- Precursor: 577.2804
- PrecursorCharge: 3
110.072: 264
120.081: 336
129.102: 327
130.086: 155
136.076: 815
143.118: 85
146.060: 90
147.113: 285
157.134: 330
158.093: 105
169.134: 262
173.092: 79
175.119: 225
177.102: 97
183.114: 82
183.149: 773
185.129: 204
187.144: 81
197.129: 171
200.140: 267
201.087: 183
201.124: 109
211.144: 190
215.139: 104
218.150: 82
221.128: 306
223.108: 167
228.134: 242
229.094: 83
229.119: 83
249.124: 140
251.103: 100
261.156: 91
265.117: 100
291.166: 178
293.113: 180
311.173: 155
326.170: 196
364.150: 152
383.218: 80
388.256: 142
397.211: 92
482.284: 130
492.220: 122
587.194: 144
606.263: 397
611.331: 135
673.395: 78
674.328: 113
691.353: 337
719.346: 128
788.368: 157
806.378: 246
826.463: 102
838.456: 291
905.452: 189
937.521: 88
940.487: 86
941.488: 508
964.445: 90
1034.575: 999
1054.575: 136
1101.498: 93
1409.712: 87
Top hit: LAEAIMHAC[+57.0215]DDVISGK
How sure: 90%
Formula: C72H120N20O25S2
Monoisotopic mass: 1728.8175 Da
Precursor mass error: +1.1 ppm
Matched intensity: 15%
Backbone bonds with an ion: 5 of 15
Order taken from the database: L1-A2, E3-M6, A8-I13, S14-G15
Fragment ions: 110.072 is imm H, 129.102 is y1-18, 130.086 is y1-17, 147.113 is y1, 157.134 is a2, 185.129 is b2, 291.166 is y3, 964.445 is y9, 1101.498 is y10

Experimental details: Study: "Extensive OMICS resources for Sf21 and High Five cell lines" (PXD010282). The study covers Spodoptera frugiperda and Trichoplusia ni. Recorded for this sample: strain: Sf21; material: cells; extract: tryptic peptides, high pH reversed-phase prefractionated; method: MaxQuant Andromeda peak list, HCD FTMS. Proteins were proteolysed with trypsin. Note that fragments of known charge are reported as if singly charged.